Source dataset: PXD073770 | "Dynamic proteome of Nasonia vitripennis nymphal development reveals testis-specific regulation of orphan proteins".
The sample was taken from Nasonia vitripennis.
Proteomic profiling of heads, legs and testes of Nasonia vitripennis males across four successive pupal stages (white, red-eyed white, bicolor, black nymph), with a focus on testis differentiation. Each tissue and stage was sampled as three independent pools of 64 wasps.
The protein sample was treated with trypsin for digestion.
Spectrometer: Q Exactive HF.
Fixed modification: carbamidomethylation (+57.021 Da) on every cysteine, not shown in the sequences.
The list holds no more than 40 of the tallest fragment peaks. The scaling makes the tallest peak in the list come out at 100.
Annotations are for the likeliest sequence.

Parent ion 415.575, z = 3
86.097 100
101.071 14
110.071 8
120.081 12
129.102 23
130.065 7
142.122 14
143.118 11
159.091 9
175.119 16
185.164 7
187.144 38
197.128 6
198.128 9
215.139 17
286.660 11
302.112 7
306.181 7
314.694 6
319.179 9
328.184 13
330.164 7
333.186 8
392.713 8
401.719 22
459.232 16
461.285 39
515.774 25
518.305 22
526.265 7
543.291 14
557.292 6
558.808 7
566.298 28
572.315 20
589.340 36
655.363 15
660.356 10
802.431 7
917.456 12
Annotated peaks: 461.285 [y4]; 589.340 [y5]; 558.808 [y9^2]; 543.291 [b4]; 129.102 [y1-H2O]; 572.315 [y5-NH3]; 286.660 [y5-NH3^2]; 526.265 [b4-NH3]; 86.097 [L/I immonium]; 101.071 [Q immonium]; 159.091 [W immonium]
Ranking:
1. KLDWLQGTRK | 90%
Elemental formula: C56H93N17O15
Calculated monoisotopic mass: 1243.7037 Da
Intensity explained: 43%
Bond coverage: 4 of 9
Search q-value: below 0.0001
Protein: Failed axon connections (A0A7M7HDJ2)
Observed mass: 1243.703 Da
Residues the ladder does not order: L2-W4, G7-K10
Probable second peptide in the scan: LTLDFHTNKR (3+, m/z 415.56): 175.119 [y1]; 215.139 [b2]; 518.305 [y4]; 655.363 [y5]; 802.431 [y6]; 917.456 [y7]